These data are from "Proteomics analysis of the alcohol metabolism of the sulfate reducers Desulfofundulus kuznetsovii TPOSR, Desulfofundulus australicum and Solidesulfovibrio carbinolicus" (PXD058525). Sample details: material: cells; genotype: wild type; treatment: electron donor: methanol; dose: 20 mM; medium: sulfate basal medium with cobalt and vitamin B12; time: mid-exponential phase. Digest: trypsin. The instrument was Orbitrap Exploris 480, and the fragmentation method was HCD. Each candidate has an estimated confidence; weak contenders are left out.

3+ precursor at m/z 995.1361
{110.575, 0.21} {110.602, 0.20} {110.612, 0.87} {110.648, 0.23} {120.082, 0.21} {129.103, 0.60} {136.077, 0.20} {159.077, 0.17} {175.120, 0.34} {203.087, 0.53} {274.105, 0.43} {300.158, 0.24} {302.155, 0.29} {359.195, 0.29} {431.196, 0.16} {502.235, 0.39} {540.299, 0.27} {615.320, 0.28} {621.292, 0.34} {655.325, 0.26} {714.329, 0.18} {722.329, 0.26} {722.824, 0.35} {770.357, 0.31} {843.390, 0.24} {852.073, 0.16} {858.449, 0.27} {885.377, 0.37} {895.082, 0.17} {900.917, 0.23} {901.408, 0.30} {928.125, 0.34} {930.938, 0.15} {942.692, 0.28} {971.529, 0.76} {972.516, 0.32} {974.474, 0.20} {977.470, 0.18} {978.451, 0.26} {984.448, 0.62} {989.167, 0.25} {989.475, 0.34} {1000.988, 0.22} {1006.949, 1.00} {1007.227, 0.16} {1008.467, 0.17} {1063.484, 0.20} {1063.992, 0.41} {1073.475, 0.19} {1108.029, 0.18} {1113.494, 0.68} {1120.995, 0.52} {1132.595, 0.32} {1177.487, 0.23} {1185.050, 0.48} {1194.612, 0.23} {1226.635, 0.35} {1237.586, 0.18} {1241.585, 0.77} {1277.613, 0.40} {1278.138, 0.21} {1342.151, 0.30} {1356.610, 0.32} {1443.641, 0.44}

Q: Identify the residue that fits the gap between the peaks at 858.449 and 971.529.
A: That is a gap of 113.080, so it matches leucine or isoleucine (L/I) (residue mass 113.084).

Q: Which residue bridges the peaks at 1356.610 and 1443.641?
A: Observed 87.031, residue mass 87.032, matched to serine (S).

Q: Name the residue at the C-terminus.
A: Arginine (R).

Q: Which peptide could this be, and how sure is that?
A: MAVEALKDIPDDEISDKEVDDDFFAR (confidence 0.99)

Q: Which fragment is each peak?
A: y1 at 175.120; y4 at 540.299; y5 at 655.325; y6 at 770.357; y7 at 885.377; y8 at 984.448; y9 at 1113.494; y10 at 1241.585; y10++ at 621.292; y11 at 1356.610; y12 at 1443.641; y12++ at 722.329; y14++ at 843.390; y15++ at 900.917; y17++ at 1006.949; y18++ at 1063.484; y19++ at 1120.995; y20++ at 1185.050; b2 at 203.087; b3 at 302.155; b4 at 431.196; b5 at 502.235; b6 at 615.320; b8 at 858.449; b9 at 971.529; precursor-NH3+++ at 989.475; int AVE at 300.158; immonium F at 120.082; y18++ isotope at 1063.992